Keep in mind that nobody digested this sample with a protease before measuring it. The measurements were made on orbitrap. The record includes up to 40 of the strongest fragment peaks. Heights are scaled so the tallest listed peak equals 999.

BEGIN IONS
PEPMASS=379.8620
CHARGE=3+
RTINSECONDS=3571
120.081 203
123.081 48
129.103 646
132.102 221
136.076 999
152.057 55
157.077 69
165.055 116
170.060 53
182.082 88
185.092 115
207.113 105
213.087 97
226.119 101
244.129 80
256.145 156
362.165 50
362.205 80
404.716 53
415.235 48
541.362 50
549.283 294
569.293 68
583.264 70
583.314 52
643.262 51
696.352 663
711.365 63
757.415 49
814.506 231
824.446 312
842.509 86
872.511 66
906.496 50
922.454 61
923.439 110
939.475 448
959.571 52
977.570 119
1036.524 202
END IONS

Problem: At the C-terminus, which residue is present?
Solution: L/I (leucine or isoleucine).

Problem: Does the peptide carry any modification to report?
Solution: The answer is no.

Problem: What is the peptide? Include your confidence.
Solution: TPDKFGRTCL (prob. 99%)

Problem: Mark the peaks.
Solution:
696.352	y6
939.475	y8
824.446	y7
549.283	y5
132.102	y1
120.081	imm F
1036.524	y9
569.293	precursor^2+
922.454	y8-NH3